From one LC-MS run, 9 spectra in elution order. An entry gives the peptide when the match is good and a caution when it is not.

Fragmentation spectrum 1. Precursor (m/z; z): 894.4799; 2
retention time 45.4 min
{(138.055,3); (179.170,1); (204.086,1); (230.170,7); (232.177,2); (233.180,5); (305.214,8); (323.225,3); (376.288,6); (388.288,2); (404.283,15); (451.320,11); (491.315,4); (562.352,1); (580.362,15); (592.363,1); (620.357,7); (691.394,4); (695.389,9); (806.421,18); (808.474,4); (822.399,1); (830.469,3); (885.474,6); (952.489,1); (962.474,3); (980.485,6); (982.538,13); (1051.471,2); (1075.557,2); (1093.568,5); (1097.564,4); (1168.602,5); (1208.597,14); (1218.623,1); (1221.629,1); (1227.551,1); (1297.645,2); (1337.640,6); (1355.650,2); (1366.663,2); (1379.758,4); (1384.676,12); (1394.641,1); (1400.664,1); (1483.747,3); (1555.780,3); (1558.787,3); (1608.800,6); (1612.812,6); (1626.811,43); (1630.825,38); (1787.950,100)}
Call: [TMTpro]-VSEADSSIDEK[TMTpro], secure, 99%
Ion assignments: y1 = 451.320; y2 = 580.362; y3 = 695.389; y4 = 808.474; y6 = 982.538; y7 = 1097.564; y8 = 1168.602; y9 = 1297.645; y10 = 1384.676; b1 = 404.283; b2 = 491.315; b3 = 620.357; b4 = 691.394; b5 = 806.421; b7 = 980.485; b8 = 1093.568; b9 = 1208.597; b10 = 1337.640; y2-H2O = 562.352; y10-H2O = 1366.663; b7-H2O = 962.474; b8-H2O = 1075.557; a1 = 376.288; a3 = 592.363; a7 = 952.489; precursor-H2O(2+) = 885.474; precursor = 1787.950; tag ion = 305.214

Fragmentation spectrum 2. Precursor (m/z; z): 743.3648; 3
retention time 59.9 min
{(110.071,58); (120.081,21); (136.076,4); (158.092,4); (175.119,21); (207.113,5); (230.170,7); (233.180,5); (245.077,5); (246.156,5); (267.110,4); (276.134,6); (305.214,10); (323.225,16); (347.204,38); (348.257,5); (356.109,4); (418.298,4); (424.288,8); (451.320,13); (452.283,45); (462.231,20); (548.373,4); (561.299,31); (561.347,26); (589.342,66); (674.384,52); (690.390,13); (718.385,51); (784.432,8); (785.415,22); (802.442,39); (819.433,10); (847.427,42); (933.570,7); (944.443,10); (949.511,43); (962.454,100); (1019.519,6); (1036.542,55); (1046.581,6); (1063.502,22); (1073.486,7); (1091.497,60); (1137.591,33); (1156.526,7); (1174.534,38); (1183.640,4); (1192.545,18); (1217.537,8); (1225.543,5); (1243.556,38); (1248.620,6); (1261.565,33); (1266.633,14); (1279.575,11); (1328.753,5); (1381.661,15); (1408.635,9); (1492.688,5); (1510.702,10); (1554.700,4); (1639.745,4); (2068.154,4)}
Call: [TMTpro]-FHEEDETSFQLVDTAR, secure, 99%
Ion assignments: y1 = 175.119; y2 = 246.156; y3 = 347.204; y4 = 462.231; y5 = 561.299; y6 = 674.384; y7 = 802.442; y8 = 949.511; y9 = 1036.542; y10 = 1137.591; y11 = 1266.633; y12 = 1381.661; y13 = 1510.702; y14 = 1639.745; b1 = 452.283; b2 = 589.342; b3 = 718.385; b4 = 847.427; b5 = 962.454; b6 = 1091.497; b7 = 1192.545; b8 = 1279.575; b10 = 1554.700; y1-NH3 = 158.092; y7-H2O = 784.432; y7-NH3 = 785.415; y9-NH3 = 1019.519; y11-H2O = 1248.620; y13-H2O = 1492.688; b5-H2O = 944.443; b6-H2O = 1073.486; b7-H2O = 1174.534; b8-H2O = 1261.565; b9-H2O = 1408.635; a1 = 424.288; a2 = 561.347; a3 = 690.390; a4 = 819.433; a6 = 1063.502; internal ED = 245.077; internal HE = 267.110; internal FQ = 276.134; imm H = 110.071; imm F = 120.081; tag ion = 305.214

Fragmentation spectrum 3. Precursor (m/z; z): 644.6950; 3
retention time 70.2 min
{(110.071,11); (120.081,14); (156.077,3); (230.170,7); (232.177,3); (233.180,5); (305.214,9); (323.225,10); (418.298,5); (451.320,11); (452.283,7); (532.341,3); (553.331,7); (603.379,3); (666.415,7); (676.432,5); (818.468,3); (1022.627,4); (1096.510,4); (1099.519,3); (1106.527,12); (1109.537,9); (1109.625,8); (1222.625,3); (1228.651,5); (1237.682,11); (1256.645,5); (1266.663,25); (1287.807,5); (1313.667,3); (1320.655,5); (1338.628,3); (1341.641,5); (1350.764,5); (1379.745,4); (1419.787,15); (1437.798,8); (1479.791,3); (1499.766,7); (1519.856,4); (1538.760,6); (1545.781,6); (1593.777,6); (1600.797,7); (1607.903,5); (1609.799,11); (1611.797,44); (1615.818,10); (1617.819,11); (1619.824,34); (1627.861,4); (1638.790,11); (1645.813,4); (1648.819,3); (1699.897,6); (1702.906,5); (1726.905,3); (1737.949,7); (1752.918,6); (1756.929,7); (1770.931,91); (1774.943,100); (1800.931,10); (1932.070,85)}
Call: [TMTpro]-FTLPGPSTEGPAK[TMTpro], carrying a sodium ion in place of a proton (+21.982 Da) at an undetermined site, uncertain, 40%
Ion assignments: y1 = 451.320; y4 = 676.432; y10 = 1266.663; y11 = 1379.745; b1 = 452.283; b2 = 553.331; b3 = 666.415; b9 = 1256.645; b10 = 1313.667; a9 = 1228.651; precursor = 1932.070; imm F = 120.081; tag ion = 305.214

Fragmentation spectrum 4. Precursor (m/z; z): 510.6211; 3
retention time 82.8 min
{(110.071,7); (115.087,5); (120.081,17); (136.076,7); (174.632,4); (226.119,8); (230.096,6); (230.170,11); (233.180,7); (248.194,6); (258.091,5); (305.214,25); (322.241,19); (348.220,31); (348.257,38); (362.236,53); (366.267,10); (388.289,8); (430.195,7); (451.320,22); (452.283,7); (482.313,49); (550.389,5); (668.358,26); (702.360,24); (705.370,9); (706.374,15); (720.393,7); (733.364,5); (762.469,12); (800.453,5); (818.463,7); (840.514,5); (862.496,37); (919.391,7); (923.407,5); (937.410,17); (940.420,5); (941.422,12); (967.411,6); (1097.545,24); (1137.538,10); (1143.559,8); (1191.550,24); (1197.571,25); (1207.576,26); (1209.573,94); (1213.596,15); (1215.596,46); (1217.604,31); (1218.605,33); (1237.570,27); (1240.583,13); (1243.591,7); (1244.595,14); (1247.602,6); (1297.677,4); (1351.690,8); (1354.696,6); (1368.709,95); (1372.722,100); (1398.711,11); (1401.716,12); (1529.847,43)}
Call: unidentified

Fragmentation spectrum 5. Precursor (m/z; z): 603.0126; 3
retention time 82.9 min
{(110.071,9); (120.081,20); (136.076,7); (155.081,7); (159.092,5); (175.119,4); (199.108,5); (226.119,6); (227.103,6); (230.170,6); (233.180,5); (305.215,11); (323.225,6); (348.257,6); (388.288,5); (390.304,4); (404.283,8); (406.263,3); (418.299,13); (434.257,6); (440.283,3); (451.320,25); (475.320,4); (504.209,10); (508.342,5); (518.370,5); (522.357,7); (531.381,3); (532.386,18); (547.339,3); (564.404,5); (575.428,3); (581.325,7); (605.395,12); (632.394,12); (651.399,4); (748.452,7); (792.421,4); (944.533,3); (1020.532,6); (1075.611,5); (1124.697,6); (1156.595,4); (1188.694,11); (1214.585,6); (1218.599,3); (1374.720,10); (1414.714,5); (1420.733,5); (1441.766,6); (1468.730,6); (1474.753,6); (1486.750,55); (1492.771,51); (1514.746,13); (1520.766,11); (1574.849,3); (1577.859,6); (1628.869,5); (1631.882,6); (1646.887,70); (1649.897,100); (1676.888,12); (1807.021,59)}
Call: unassigned

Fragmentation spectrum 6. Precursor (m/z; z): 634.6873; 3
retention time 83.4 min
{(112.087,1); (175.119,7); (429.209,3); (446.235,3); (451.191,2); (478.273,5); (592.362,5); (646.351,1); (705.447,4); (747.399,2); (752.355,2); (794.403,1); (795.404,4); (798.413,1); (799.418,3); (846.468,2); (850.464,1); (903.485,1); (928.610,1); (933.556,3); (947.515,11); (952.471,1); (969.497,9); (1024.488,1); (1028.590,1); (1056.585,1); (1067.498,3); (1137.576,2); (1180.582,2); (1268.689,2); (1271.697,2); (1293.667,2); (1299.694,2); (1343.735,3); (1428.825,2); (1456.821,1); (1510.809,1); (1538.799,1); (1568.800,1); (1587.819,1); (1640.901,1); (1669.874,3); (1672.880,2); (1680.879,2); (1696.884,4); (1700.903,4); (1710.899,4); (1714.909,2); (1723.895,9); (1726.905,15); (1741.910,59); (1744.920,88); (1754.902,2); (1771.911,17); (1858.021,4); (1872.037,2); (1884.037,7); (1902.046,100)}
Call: [TMTpro]-SSLLLDTVTSIPSSR with a sodium ion in place of a proton (+21.982 Da); the site is not settled, uncertain, 40%
Ion assignments: y1 = 175.119; y4 = 446.235; y6 = 646.351; y7 = 747.399; y8 = 846.468; y9 = 947.515; y14 = 1510.809; b3 = 592.362; b4 = 705.447; b7 = 1056.585; b10 = 1343.735; b11 = 1456.821; b13 = 1640.901; y4-NH3 = 429.209; y10-NH3 = 1067.498; y11-NH3 = 1180.582; y12-NH3 = 1293.667; a7 = 1028.590; a11 = 1428.825; precursor = 1902.046; imm R-NH3 = 112.087

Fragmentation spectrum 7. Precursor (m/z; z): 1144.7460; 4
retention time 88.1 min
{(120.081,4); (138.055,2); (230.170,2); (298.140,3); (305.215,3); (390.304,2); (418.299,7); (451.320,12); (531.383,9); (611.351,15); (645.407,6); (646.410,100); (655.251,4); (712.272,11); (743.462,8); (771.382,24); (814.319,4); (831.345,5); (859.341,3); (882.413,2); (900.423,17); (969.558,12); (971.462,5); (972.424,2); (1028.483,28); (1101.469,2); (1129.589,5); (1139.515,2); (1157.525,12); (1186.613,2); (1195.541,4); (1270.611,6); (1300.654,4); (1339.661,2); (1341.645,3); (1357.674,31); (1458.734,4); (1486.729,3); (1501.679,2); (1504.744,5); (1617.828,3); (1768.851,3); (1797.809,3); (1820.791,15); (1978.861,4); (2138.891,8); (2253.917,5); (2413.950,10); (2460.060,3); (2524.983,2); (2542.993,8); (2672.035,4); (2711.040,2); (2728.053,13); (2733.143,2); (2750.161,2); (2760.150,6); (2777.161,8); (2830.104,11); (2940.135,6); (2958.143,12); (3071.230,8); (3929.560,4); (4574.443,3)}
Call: [TMTpro]-LLDPPEC[Carbamidomethyl]GNGFIETGEEC[Carbamidomethyl]DC[Carbamidomethyl]GTPAEC[Carbamidomethyl]ALEGAEC[Carbamidomethyl]C[Carbamidomethyl]K[TMTpro] and a sodium ion in place of a proton (+21.982 Da), position not fixed by the fragments, probable, 90%
Ion assignments: y1 = 451.320; y2 = 611.351; y3 = 771.382; y4 = 900.423; y5 = 971.462; y6 = 1028.483; y7 = 1157.525; y8 = 1270.611; y9 = 1341.645; y10 = 1501.679; y13 = 1820.791; y15 = 1978.861; y16 = 2138.891; y17 = 2253.917; y18 = 2413.950; y19 = 2542.993; y20 = 2672.035; y22 = 2830.104; b1 = 418.299; b2 = 531.383; b3 = 646.410; b4 = 743.462; b6 = 969.558; b7 = 1129.589; b8 = 1186.613; b9 = 1300.654; b10 = 1357.674; b11 = 1504.744; b12 = 1617.828; y4-H2O = 882.413; y7-H2O = 1139.515; y19-H2O = 2524.983; y21-H2O = 2711.040; b10-H2O = 1339.661; b11-H2O = 1486.729; a1 = 390.304; internal PPEC[Carbamidomethyl]GN = 655.251; imm F = 120.081; tag ion = 305.215

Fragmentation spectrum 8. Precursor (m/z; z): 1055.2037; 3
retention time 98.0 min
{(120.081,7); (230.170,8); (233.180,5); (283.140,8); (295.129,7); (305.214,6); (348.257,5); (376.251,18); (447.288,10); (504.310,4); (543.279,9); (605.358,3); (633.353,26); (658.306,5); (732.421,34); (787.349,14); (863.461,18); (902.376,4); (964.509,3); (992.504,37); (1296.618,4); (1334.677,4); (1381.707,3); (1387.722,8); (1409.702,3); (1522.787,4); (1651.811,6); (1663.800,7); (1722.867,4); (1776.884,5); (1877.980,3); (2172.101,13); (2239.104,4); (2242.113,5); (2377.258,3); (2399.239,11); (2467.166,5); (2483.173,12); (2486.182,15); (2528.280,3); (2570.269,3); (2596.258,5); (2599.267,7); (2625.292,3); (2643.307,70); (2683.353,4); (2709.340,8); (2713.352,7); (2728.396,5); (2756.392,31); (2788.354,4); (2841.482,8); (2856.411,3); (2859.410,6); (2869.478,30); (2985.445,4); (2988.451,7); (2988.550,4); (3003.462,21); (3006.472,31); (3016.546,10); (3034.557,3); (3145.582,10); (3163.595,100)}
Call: [TMTpro]-AAGEVMEPANLLAEEK[TMTpro]DEDLLFE and a sodium ion in place of a proton (+21.982 Da), position not fixed by the fragments, probable, 90%
Ion assignments: y2 = 295.129; y5 = 658.306; y6 = 787.349; y7 = 902.376; y8 = 1334.677; y11 = 1663.800; y12 = 1776.884; y16 = 2172.101; y22 = 2788.354; b1 = 376.251; b2 = 447.288; b3 = 504.310; b4 = 633.353; b5 = 732.421; b6 = 863.461; b7 = 992.504; b11 = 1387.722; b17 = 2377.258; b19 = 2643.307; b20 = 2756.392; b21 = 2869.478; b22 = 3016.546; b19-H2O = 2625.292; a1 = 348.257; a4 = 605.358; a7 = 964.509; a20 = 2728.396; a21 = 2841.482; a22 = 2988.550; precursor = 3163.595; internal PAN = 283.140; imm F = 120.081; tag ion = 305.214

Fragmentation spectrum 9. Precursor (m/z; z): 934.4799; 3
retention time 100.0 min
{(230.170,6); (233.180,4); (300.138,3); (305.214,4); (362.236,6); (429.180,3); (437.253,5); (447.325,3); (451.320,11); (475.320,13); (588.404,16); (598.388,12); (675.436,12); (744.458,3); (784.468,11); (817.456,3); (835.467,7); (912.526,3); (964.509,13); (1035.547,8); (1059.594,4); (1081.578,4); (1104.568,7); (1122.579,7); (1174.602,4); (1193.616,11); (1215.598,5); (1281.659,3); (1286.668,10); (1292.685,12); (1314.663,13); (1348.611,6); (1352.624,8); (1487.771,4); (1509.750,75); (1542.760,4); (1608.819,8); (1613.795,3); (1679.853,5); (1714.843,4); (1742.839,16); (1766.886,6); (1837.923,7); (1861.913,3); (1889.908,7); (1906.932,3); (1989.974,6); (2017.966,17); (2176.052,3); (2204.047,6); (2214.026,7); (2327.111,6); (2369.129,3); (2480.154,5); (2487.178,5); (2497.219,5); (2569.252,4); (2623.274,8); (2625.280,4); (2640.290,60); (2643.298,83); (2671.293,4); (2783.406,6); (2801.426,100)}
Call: [TMTpro]-GILSC[Carbamidomethyl]EASAVPMAEFQWFK[TMTpro] plus a sodium ion in place of a proton (+21.982 Da), site not determined, probable, 90%
Ion assignments: y1 = 451.320; y2 = 598.388; y3 = 784.468; y4 = 912.526; y5 = 1059.594; y7 = 1281.659; y9 = 1509.750; y10 = 1608.819; y11 = 1679.853; y12 = 1766.886; y13 = 1837.923; y16 = 2214.026; y17 = 2327.111; b1 = 362.236; b2 = 475.320; b3 = 588.404; b4 = 675.436; b5 = 835.467; b6 = 964.509; b7 = 1035.547; b8 = 1122.579; b9 = 1193.616; b10 = 1292.685; b14 = 1742.839; b15 = 1889.908; b16 = 2017.966; b17 = 2204.047; b5-H2O = 817.456; b8-H2O = 1104.568; a2 = 447.325; a14 = 1714.843; a15 = 1861.913; a16 = 1989.974; a17 = 2176.052; precursor = 2801.426; internal PMA = 300.138; tag ion = 305.214

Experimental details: The sample originates from Rattus norvegicus. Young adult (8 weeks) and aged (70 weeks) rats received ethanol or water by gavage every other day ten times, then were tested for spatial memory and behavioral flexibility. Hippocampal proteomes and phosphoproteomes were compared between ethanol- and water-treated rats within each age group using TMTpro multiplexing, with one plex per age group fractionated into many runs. Sample conditions: material: hippocampus; time: aged (70 weeks old at start); tmt mix: ethanol gavage and water gavage rats; fraction: 12. Protease: trypsin. The instrument was Q Exactive HF.